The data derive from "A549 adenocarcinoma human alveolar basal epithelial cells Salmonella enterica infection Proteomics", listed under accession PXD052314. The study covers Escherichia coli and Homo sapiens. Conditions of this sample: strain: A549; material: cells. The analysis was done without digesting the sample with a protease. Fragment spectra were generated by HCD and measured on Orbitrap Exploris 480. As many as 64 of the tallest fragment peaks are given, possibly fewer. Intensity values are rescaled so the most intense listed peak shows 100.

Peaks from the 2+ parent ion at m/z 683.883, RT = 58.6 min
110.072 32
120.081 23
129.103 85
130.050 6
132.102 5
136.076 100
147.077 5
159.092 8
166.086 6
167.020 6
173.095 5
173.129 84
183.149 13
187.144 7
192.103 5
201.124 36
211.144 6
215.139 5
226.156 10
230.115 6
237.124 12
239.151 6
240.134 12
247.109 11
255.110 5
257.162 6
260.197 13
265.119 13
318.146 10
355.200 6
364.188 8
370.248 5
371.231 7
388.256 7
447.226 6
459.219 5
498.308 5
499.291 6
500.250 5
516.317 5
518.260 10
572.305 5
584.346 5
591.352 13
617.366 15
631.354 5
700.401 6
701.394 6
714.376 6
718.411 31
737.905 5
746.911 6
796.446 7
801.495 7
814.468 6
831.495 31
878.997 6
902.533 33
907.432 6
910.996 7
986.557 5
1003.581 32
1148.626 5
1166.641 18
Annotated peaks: y1 +L at 132.102, y2 +K at 260.197, y3 +Q at 388.256, y4 +Q at 516.317, y5 +T at 617.366, y6 +T at 718.411, y7 +L at 831.495, y8 +A at 902.533, y9 +T at 1003.581, y10 +Y at 1166.641, b2 +SL at 201.124, b3 +Y at 364.188, y3-H2O at 370.248, y3-NH3 at 371.231, y4-H2O at 498.308, y4-NH3 at 499.291, y6-H2O at 700.401, y7-NH3 at 814.468, y9-NH3 at 986.557, y10-H2O at 1148.626, b4-H2O at 447.226, b5-H2O at 518.260, a2 at 173.129, int. LT-CO at 187.144, int. LT at 215.139, int. TQ at 230.115, int. YT-CO at 237.124, int. YT-H2O at 247.109, int. QK at 257.162, int. YT at 265.119, int. TTQQ at 459.219, imm. Y at 136.076
Rank 1: SLYTALTTQQKL
Estimated probability: 99%
Formula: C61H103N15O20
Explained intensity: 62%
Bond coverage: 10 of 11
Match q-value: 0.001
Source protein: Acyl-protein thioesterase 1 (LYPLA1, O75608)
Position in protein: 125-136
Organism: Homo sapiens
Measured neutral mass: 1365.751 Da
Order taken from the database: S1-L2